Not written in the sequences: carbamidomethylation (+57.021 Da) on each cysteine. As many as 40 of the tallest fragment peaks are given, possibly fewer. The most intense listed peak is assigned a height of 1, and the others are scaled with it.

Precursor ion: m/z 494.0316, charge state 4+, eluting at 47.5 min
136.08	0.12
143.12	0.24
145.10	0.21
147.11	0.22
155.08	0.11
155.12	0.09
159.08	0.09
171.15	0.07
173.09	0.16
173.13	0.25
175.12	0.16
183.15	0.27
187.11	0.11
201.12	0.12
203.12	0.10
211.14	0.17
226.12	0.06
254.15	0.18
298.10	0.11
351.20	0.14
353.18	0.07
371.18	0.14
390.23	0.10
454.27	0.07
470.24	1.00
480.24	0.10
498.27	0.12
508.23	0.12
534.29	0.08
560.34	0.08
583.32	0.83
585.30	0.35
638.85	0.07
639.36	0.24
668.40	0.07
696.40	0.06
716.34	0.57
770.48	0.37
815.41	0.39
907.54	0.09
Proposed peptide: RTPDLIPLCHPLAVSGVK (99%)
Modifications: only the fixed ones; Share of listed intensity explained: 51%; Neutral mass: 1972.097 Da
Peak assignments:
136.08	0.12 [unassigned]
143.12	0.24 [unassigned]
145.10	0.21 [unassigned]
147.11	0.22 [y1+]
155.08	0.11 [unassigned]
155.12	0.09 [unassigned]
159.08	0.09 [unassigned]
171.15	0.07 [unassigned]
173.09	0.16 [unassigned]
173.13	0.25 [unassigned]
175.12	0.16 [unassigned]
183.15	0.27 [internal IP-CO]
187.11	0.11 [y4-NH3++]
201.12	0.12 [unassigned]
203.12	0.10 [unassigned]
211.14	0.17 [internal IP]
226.12	0.06 [unassigned]
254.15	0.18 [unassigned]
298.10	0.11 [internal CH]
351.20	0.14 [unassigned]
353.18	0.07 [unassigned]
371.18	0.14 [internal PLC]
390.23	0.10 [y4+]
454.27	0.07 [y9++]
470.24	1.00 [b4+]
480.24	0.10 [unassigned]
498.27	0.12 [unassigned]
508.23	0.12 [internal PLCH]
534.29	0.08 [y10++]
560.34	0.08 [y6+]
583.32	0.83 [b5+]
585.30	0.35 [unassigned]
638.85	0.07 [unassigned]
639.36	0.24 [y12++]
668.40	0.07 [unassigned]
696.40	0.06 [b6+]
716.34	0.57 [unassigned]
770.48	0.37 [y8+]
815.41	0.39 [unassigned]
907.54	0.09 [y9+]
Probably co-isolated: ATVMSFGFK/2 at m/z 494.25, with 173.09 -> b2+; 351.20 -> y3+; 498.27 -> y4+; 585.30 -> y5+; 716.34 -> y6+; 815.41 -> y7+

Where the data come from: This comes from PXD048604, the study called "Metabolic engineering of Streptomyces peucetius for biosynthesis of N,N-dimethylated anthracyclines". Sample origin: Streptomyces peucetius subsp. caesius. Proteins were cut into peptides with trypsin. Mass spectrometer: Q Exactive HF. Fragmentation method: HCD.